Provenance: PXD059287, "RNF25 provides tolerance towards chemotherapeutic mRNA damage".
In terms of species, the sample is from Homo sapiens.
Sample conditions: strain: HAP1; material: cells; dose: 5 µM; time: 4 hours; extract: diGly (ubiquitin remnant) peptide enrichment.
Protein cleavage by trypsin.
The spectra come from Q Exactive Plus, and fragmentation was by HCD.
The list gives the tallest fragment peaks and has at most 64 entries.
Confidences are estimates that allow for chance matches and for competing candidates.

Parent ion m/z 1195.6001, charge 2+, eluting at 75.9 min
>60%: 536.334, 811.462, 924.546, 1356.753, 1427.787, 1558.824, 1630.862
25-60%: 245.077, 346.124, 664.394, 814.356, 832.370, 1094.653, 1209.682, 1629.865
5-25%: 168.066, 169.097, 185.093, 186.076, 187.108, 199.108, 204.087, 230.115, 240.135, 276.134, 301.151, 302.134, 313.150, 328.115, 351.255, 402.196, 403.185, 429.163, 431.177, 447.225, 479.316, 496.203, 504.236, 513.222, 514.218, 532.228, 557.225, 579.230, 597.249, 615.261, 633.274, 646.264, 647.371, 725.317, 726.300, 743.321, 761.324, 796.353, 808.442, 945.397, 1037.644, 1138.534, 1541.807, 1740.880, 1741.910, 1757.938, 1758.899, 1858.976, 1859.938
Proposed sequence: SVDETTQAMAFDGIIFQGQSLK(+4), probability 0.99
Mods: a SILAC label on K22
Calculated mass: 2389.1773 Da
Precursor error: +3.5 ppm
Backbone bonds with an ion: 18 of 21
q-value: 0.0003
From protein: Splicing factor U2AF 65 kDa subunit (U2AF2, P26368)
Precursor neutral mass: 2389.186 Da
Fragment assignments:
351.255: y3
479.316: y4
536.334: y5
664.394: y6
811.462: y7
924.546: y8
1037.644: y9
1094.653: y10
1209.682: y11
1356.753: y12
1427.787: y13
1558.824: y14
1629.865: y15
1757.938: y16
1858.976: y17
187.108: b2
302.134: b3
431.177: b4
532.228: b5
633.274: b6
761.324: b7
832.370: b8
647.371: y6-NH3
1541.807: y14-NH3
1740.880: y16-NH3
169.097: b2-H2O
514.218: b5-H2O
615.261: b6-H2O
743.321: b7-H2O
814.356: b8-H2O
945.397: b9-H2O
403.185: a4
230.115: int(TQ)
245.077: int(DE)
276.134: int(FQ)
301.151: int(TQA)
328.115: int(DET-H2O)
346.124: int(DET)
402.196: int(TTQA)
1630.862: y15 iso1